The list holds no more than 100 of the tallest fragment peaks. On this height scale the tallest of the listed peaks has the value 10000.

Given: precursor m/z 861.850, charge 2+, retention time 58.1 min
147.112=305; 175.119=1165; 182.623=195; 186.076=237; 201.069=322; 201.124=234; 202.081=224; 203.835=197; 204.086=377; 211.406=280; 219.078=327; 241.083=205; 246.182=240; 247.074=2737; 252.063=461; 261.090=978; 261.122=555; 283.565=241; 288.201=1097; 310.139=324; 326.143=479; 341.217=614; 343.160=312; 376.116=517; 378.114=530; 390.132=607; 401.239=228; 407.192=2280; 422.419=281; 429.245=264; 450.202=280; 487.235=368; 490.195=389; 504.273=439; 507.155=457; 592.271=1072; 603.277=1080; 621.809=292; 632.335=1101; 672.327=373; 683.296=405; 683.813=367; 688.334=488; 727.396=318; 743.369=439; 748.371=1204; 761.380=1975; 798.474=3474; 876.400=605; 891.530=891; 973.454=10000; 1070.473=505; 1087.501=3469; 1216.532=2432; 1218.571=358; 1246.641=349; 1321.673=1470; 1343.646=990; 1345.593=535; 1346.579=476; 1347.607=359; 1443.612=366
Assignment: MDMEENPDEQSEIR
Match confidence: very strong, 99%
Other possibilities: none
PTMs: none
Formula: C67H107N19O30S2
Theoretical neutral mass: 1721.6873 Da
Matched intensity: 56%
Precursor neutral mass: 1721.685 Da
Explained peaks:
y(1)	175.119
y(2)	288.201
y(4)	504.273
y(5)	632.335
y(6)	761.380
y(7)	876.400
y(8)	973.454
y(8)++	487.235
y(9)	1087.501
y(10)	1216.532
y(11)	1345.593
b(2)	247.074
b(3)	378.114
b(4)	507.155
y(6)-H2O	743.369
y(9)-NH3	1070.473
a(2)	219.078
internal ME	261.090
internal DME	376.116
internal MEE	390.132

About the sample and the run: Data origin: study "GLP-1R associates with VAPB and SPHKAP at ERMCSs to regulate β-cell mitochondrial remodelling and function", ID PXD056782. The analysed material came from Rattus norvegicus. Anti-FLAG bead pull-down of SNAP/FLAG-hGLP-1R from INS-1 832/3 lysates; on-bead trypsin digestion in 1 M urea, C18 desalting; nano-LC on 75 cm C18 column, 90 min gradient; Q Exactive positive-mode DDA top-12 HCD. Conditions of this sample: material: beta cell line (insulinoma cells); extract: anti-FLAG co-immunoprecipitate, on-bead tryptic digest. Cleaved with trypsin. The spectra come from Q Exactive, and fragmentation was by HCD.